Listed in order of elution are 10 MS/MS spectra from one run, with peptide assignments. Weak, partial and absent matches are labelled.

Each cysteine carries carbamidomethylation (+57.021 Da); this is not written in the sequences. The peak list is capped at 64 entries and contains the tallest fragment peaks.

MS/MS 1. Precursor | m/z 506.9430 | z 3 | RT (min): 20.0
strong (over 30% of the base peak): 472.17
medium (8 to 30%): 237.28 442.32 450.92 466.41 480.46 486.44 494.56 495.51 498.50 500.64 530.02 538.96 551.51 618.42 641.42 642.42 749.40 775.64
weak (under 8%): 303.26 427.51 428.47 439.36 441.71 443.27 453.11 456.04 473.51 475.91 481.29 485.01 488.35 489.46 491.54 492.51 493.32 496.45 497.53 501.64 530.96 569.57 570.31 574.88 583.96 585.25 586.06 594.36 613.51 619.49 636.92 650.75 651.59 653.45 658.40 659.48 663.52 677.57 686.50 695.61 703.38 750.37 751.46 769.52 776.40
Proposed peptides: no peptide assigned

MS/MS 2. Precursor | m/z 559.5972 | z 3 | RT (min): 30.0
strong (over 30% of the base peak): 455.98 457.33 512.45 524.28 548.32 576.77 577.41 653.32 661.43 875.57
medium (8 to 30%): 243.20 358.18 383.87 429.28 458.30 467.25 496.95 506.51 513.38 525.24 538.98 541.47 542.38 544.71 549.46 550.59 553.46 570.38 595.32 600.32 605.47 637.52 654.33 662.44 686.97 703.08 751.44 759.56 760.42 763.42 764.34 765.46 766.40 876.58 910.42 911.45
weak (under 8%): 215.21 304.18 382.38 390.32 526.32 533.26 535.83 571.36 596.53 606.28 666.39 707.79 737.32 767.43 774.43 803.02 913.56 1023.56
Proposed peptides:
#1 HFSEVYFLEGYER selected as M+1 (highly likely)
Fragment assignments: 304.18 = y2, 382.38 = b6 2+, 383.87 = y6 2+, 455.98 = b7 2+, 457.33 = y7 2+, 467.25 = y3, 512.45 = b8 2+, 524.28 = y4, 525.24 = y4 13C, 538.98 = y8 2+, 553.46 = precursor-H2O 3+, 576.77 = b9 2+, 600.32 = b5, 605.47 = b10 2+, 653.32 = y5, 654.33 = y5 13C, 686.97 = b11 2+, 751.44 = b12 2+, 763.42 = b6, 764.34 = b6 13C, 766.40 = y6, 767.43 = y6 13C, 910.42 = b7, 911.45 = b7 13C, 913.56 = y7, 1023.56 = b8

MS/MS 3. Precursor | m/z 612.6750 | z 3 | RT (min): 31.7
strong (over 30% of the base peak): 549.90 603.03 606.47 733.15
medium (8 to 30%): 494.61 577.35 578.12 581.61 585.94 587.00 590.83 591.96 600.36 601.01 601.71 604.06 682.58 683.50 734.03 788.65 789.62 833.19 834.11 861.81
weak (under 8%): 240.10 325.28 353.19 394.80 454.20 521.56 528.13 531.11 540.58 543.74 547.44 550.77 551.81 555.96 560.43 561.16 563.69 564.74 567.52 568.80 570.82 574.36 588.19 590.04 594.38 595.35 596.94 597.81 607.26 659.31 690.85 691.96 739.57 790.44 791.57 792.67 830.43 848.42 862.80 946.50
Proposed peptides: no reliable match

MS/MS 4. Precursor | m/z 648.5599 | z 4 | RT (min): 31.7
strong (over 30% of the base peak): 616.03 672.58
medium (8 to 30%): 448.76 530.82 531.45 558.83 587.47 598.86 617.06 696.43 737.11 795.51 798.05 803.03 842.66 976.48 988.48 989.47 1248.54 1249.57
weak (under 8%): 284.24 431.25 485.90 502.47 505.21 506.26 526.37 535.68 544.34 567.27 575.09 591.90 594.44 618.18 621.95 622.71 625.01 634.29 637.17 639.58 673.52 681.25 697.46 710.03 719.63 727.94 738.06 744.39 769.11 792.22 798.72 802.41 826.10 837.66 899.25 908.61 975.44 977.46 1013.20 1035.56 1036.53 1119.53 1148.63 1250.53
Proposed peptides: unknown

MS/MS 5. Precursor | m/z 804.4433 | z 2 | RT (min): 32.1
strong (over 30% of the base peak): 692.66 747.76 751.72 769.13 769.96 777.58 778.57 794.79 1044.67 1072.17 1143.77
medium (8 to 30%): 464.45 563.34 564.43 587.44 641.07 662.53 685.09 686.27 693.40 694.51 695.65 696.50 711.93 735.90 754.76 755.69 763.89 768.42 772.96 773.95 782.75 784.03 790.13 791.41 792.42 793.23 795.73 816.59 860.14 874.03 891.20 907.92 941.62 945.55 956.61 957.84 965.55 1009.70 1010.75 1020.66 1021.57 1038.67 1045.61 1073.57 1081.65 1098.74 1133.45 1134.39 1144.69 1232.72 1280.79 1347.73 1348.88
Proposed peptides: no peptide assigned

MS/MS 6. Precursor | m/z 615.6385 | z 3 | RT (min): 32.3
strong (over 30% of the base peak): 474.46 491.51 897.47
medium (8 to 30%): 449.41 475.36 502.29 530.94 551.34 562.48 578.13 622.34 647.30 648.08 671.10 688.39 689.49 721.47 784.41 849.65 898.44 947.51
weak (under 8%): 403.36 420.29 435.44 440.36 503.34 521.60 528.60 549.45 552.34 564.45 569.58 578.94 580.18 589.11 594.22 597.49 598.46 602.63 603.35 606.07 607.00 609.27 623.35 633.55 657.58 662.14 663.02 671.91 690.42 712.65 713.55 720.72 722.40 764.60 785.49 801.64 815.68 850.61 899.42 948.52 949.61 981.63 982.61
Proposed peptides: no peptide assigned

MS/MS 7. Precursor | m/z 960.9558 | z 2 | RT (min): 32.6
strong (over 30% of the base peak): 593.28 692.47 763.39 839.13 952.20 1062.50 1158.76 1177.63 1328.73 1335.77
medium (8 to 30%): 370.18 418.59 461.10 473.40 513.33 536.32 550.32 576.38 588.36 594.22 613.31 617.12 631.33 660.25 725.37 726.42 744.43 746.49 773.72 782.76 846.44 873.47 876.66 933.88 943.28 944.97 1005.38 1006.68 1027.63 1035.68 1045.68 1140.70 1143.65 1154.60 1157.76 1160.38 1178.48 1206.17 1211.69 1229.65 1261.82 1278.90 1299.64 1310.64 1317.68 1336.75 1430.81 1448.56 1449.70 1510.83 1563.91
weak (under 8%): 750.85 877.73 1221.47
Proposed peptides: none found

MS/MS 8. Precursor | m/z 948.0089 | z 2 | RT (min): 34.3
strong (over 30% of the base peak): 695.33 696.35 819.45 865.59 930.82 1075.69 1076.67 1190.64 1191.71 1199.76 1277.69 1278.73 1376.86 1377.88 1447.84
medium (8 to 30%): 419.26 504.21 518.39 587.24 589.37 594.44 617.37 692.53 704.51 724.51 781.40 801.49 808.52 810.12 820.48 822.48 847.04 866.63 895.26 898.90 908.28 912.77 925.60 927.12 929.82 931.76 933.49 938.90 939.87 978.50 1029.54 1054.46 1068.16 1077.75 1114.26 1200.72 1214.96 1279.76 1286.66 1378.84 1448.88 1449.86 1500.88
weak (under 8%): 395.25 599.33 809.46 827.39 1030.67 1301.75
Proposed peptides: unidentified

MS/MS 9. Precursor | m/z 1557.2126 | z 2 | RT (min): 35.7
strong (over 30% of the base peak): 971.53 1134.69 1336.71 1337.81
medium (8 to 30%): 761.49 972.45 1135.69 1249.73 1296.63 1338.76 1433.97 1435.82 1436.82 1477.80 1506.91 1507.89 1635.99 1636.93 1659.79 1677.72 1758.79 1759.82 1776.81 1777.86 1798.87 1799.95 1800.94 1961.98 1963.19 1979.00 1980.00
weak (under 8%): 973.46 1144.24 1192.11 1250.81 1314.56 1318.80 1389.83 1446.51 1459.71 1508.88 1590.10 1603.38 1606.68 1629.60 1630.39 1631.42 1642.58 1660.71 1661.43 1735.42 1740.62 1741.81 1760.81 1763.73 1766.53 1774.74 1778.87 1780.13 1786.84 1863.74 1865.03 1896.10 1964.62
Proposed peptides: not identified

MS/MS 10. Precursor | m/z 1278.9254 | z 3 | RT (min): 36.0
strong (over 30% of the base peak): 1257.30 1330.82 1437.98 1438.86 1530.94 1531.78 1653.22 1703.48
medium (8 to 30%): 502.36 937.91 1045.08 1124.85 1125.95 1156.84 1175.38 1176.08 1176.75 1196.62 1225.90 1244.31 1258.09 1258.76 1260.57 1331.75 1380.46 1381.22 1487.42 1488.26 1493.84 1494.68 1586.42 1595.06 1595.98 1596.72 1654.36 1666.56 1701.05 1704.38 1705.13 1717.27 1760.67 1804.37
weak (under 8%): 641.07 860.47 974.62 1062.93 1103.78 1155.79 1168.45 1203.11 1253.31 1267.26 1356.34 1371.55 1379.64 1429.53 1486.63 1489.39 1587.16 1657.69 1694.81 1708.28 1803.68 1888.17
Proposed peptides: unknown

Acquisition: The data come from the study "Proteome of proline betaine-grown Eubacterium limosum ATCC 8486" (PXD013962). The biological source of the sample is Eubacterium limosum. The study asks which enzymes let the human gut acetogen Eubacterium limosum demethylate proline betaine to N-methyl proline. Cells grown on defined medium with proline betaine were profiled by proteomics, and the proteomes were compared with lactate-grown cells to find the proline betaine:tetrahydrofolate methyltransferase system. Sample details: strain: ATCC 8486; material: cells; medium: defined medium with 50 mM proline betaine; treatment: growth substrate proline betaine. Proteins were cut into peptides with trypsin. Source instrument: Orbitrap Fusion. Fragments were measured at unit resolution, so match them within 0.5 m/z.